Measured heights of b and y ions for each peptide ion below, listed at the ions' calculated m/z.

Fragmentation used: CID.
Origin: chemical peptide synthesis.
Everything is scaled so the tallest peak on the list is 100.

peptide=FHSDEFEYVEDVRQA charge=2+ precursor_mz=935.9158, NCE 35
285.1346	29	b2
372.1666	7	b3
374.2146	17	y3
473.2831	100	y4
487.1936	8	b4
490.2458	1	y8++
528.2089	1	b8++
554.7671	1	y9++
577.7431	1	b9++
588.3100	31	y5
616.2361	18	b5
628.3013	1	y10++
642.2644	1	b10++
717.3526	52	y6
749.3121	1	b12++
750.3361	1	y12++
763.3046	24	b6
793.8521	1	y13++
816.4210	52	y7
827.3626	32	b13++
862.3815	40	y14++
891.3919	44	b14++
892.3472	52	b7
979.4843	71	y8
1055.4105	40	b8
1108.5270	46	y9
1154.4789	58	b9
1255.5953	44	y10
1283.5215	28	b10
1384.6379	24	y11
1398.5485	63	b11
1497.6168	28	b12
1499.6649	30	y12
1586.6969	99	y13
1653.7180	4	b13
1723.7559	1	y14

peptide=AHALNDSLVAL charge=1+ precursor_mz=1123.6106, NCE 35
393.2245	1	b4
415.2915	1	y4
502.3235	1	y5
507.2674	2	b5
617.3505	1	y6
622.2944	8	b6
709.3264	5	b7
731.3934	1	y7
822.4105	26	b8
844.4775	1	y8
915.5146	1	y9
921.4789	100	b9
992.5160	74	b10
1052.5735	1	y10

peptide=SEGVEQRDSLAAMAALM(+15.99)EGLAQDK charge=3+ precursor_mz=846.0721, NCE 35
262.1397	10	y2
274.1034	1	b3
316.1741	3	y6++
373.1718	15	b4
390.1983	21	y3
451.2041	5	b8++
454.2131	6	y8++
461.2354	42	y4
502.2144	3	b5
546.2737	5	y10++
551.2622	9	b10++
574.3195	23	y5
622.2993	21	b12++
630.2729	5	b6
631.3409	28	y6
647.3125	11	y12++
682.8311	12	y13++
687.8195	15	b13++
718.3496	18	y14++
723.3381	43	b14++
758.8566	18	b15++
760.3835	39	y7
774.8917	33	y15++
786.3741	14	b7
815.3987	47	b16++
818.4077	39	y16++
875.9211	2	y17++
888.9164	20	b17++
901.4010	18	b8
907.4189	33	y8
953.4377	51	b18++
953.9717	51	y18++
981.9484	25	b19++
988.4330	9	b9
1018.0010	17	y19++
1020.5031	30	y9
1038.4905	100	b20++
1074.0090	48	b21++
1082.5223	10	y20++
1091.5402	39	y10
1101.5171	8	b10
1132.0565	5	y21++
1160.5673	7	y22++
1162.5773	14	y11
1172.5542	8	b11
1195.5518	53	b23++
1225.0885	33	y23++
1243.5913	7	b12
1364.6549	2	y13
1374.6318	6	b13
1435.6920	1	y14
1445.6689	4	b14
1516.7061	3	b15
1629.7900	2	b16

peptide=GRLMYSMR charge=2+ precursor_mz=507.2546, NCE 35
175.1190	29	y1
214.1299	15	b2
278.6310	1	y4++
306.1594	8	y2
311.1625	3	b5++
327.2139	4	b3
344.1513	2	y5++
393.1915	21	y3
400.6933	2	y6++
420.1988	2	b7++
458.2544	17	b4
478.7439	100	y7++
556.2548	49	y4
621.3177	27	b5
687.2953	57	y5
708.3497	38	b6
800.3793	90	y6
839.3903	65	b7
956.4805	1	y7

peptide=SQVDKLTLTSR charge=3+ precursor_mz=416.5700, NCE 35
175.1190	1	y1
182.1030	1	y3++
216.0979	28	b2
238.6450	4	y4++
262.1510	4	y2
289.1689	3	y5++
315.1663	5	b3
336.1898	2	b6++
345.7109	1	y6++
363.1987	25	y3
386.7136	9	b7++
409.7584	4	y7++
430.1932	1	b4
443.2556	3	b8++
467.2718	22	y8++
476.2827	19	y4
493.7795	2	b9++
516.8060	100	y9++
537.2955	1	b10++
558.2882	2	b5
577.3304	6	y5
580.8353	1	y10++
671.3723	4	b6
690.4145	1	y6
772.4199	4	b7
885.5040	1	b8

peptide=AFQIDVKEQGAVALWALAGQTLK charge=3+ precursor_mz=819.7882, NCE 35
245.1552	1	y4++
260.1969	1	y2
273.6659	1	y5++
309.1845	1	y6++
347.1714	2	b3
361.2445	7	y3
401.2451	1	y8++
460.2554	1	b4
466.2478	1	b8++
489.3031	11	y4
494.2847	2	y9++
530.2771	2	b9++
546.3246	43	y5
575.2824	2	b5
586.3453	2	y11++
594.3064	3	b11++
617.3617	27	y6
635.8795	1	y12++
643.8406	4	b12++
671.3981	4	y13++
674.3508	10	b6
679.3591	18	b13++
699.9088	3	y14++
730.4457	47	y7
735.9012	9	b14++
801.4828	100	y8
802.4457	24	b7
828.9409	10	b15++
864.4594	28	b16++
892.5069	2	y17++
921.0015	37	b17++
931.4883	4	b8
956.5200	47	b18++
985.0307	19	b19++
987.5622	17	y9
999.5546	2	y19++
1049.0601	20	b20++
1059.5470	3	b9
1099.5839	14	b21++
1100.6462	10	y10
1116.5684	3	b10
1120.1259	1	y21++
1156.1259	16	b22++
1171.6833	3	y11
1187.6055	2	b11
1193.6600	1	y22++
1270.7518	1	y12
1286.6740	4	b12
1341.7889	1	y13
1357.7111	2	b13
1398.8103	1	y14
1470.7952	2	b14
1526.8689	1	y15
1655.9115	1	y16
1656.8744	1	b15
1784.0065	1	y17

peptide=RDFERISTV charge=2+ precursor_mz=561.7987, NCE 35
219.1339	16	y2
272.1353	56	b2
288.1792	8	y5++
306.1660	4	y3
352.6774	65	b5++
352.7005	65	y6++
409.2194	19	b6++
419.2037	14	b3
419.2500	14	y4
426.2347	34	y7++
452.7354	43	b7++
483.7482	17	y8++
503.2592	64	b8++
548.2463	79	b4
575.3511	66	y5
704.3475	17	b5
704.3937	17	y6
817.4315	1	b6
851.4622	100	y7
904.4636	1	b7
966.4891	36	y8
1005.5112	2	b8

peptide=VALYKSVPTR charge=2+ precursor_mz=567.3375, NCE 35
171.1128	2	b2
175.1190	4	y1
276.1666	2	y2
280.1635	1	y5++
284.1969	16	b3
344.2110	6	y6++
373.2194	20	y3
381.2314	1	b7++
425.7427	15	y7++
447.2602	8	b4
472.2878	13	y4
480.2816	2	b9++
482.2847	37	y8++
517.8033	18	y9++
559.3198	100	y5
575.3552	1	b5
662.3872	7	b6
687.4148	45	y6
761.4556	8	b7
850.4781	22	y7
858.5084	1	b8
959.5560	5	b9
963.5622	7	y8

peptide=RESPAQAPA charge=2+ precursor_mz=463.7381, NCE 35
187.1077	57	y2
258.1448	20	y3
271.1401	1	b5++
286.1510	1	b2
335.1694	2	b6++
370.6879	11	b7++
373.1830	2	b3
386.2034	2	y4
419.2143	14	b8++
457.2405	1	y5
470.2358	1	b4
541.2729	3	b5
554.2933	2	y6
641.3253	1	y7
669.3315	29	b6
740.3686	100	b7

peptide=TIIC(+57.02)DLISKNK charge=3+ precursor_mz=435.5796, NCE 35
131.0815	1	y2++
147.1128	1	y1
195.1290	1	y3++
215.1390	8	b2
238.6450	1	y4++
261.1557	1	y2
295.1870	1	y5++
328.2231	1	b3
351.7291	2	y6++
389.2507	1	y3
409.2425	1	y7++
476.2827	1	y4
488.2537	1	b4
489.2579	3	y8++
522.7916	1	b9++
545.7999	100	y9++
589.3668	1	y5
602.3419	2	y10++
603.2807	1	b5
702.4509	1	y6
716.3647	1	b6
817.4778	1	y7
829.4488	1	b7
916.4808	1	b8
977.5084	1	y8
1044.5758	1	b9

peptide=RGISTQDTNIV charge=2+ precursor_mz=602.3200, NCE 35
214.1299	1	b2
231.1703	1	y2
258.1505	1	b5++
322.1797	1	b6++
327.2139	1	b3
345.2133	1	y3
379.6932	1	b7++
414.2459	1	b4
430.2170	1	b8++
446.2609	1	y4
487.2385	11	b9++
515.2936	1	b5
543.7805	100	b10++
561.2878	1	y5
643.3522	2	b6
689.3464	1	y6
758.3792	1	b7
790.3941	1	y7
859.4268	2	b8
877.4261	1	y8
973.4697	12	b9
990.5102	1	y9
1047.5317	1	y10
1086.5538	1	b10

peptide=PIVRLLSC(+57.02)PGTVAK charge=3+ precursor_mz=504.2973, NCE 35
147.1128	1	y1
159.1128	1	y3++
211.1441	6	b2
218.1499	1	y2
233.6604	1	b4++
238.1474	1	y5++
286.6738	9	y6++
290.2025	2	b5++
310.2125	1	b3
317.2183	1	y3
346.7445	7	b6++
366.6891	3	y7++
390.2605	4	b7++
410.2051	1	y8++
418.2660	1	y4
466.3136	1	b4
470.2758	9	b8++
475.2875	2	y5
518.8022	1	b9++
523.2892	1	y10++
572.3402	31	y6
579.3977	2	b5
597.8368	2	b11++
601.3397	5	y11++
647.3710	1	b12++
650.8739	100	y12++
682.8896	1	b13++
692.4818	6	b6
707.4160	28	y13++
732.3709	3	y7
779.5138	4	b7
819.4029	6	y8
932.4870	1	y9
939.5444	4	b8
1045.5710	1	y10
1093.6187	1	b10
1194.6664	1	b11

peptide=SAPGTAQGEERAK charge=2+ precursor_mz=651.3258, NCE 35
218.1499	1	y2
256.1292	1	b3
313.1506	1	b4
345.1825	1	y6++
374.2510	2	y3
409.2118	1	y7++
414.1983	1	b5
444.7303	1	y8++
485.2354	1	b6
495.2542	1	y9++
503.2936	3	y4
523.7649	1	y10++
572.2913	100	y11++
578.2731	1	b12++
607.8098	1	y12++
613.2940	1	b7
632.3362	1	y5
670.3155	1	b8
689.3577	4	y6
799.3581	1	b9
817.4163	3	y7
888.4534	3	y8
928.4007	1	b10
989.5010	1	y9
1046.5225	1	y10
1084.5018	1	b11
1143.5753	2	y11
1155.5389	1	b12